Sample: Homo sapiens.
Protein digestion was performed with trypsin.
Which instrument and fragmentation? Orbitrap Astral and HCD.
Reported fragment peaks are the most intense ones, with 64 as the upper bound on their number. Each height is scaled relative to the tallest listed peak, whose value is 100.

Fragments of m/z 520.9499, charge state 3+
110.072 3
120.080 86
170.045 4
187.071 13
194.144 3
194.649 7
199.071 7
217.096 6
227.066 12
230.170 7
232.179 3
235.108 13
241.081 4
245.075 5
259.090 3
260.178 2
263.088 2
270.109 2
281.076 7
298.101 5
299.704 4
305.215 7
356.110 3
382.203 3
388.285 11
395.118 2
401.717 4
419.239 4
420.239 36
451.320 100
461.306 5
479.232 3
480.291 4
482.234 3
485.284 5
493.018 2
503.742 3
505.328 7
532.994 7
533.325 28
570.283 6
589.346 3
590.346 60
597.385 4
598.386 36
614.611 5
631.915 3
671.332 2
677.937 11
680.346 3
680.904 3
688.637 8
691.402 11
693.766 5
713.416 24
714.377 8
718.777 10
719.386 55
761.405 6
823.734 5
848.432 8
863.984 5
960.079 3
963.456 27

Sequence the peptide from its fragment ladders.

With a charge of 3+, the precursor at m/z 520.9499 amounts to 1559.828 Da as a neutral molecule.

In the y series, reading runs from the C-terminus and begins at water plus a proton (19.018):
y1 451.320: +432.302 = K(+304.21)
y2 598.386: +147.066 = F
y3 713.416: +115.030 = tentatively D
The last y ion falls 847.42 short of MH+, which corresponds to a gap that this step does not resolve

b ladder as read from the N-terminus, with a proton (1.007) as the base:
b1 420.239: +419.232 = D with the terminal +304.21
b2 533.325: +113.086 = L/I
b3 590.346: +57.021 = G
b4 719.386: +129.040 = E
b5 848.432: +129.046 = E
b6 963.456: +115.024 = tentatively D
Delta (MH+ - H2O - last b): 579.37 = maybe F + K(+304.21); order not shown

These singly charged ions give only part of the sequence: (+304.21)-DLGEE(115.024 Da)FK(+304.21). I and L are not distinguished.

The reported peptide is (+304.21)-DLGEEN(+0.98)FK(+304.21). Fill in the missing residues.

- N(+0.98): calculated 115.027, observed 115.024
Its calculated mass is 1559.833 Da, and the precursor gives 1559.828.

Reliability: very high, 99%
Assigned peaks: F immonium 120.080; internal-GE 187.071; internal-EN(+0.98)-H2O 227.066; internal-EE-H2O 241.081; internal-EN(+0.98) 245.075; internal-EE 259.090; tag ion 305.215; b1 420.239; y1 451.320; a2 505.328; b2 533.325; b3 590.346; y2 598.386; y3 713.416; b4 719.386; b5 848.432; b6 963.456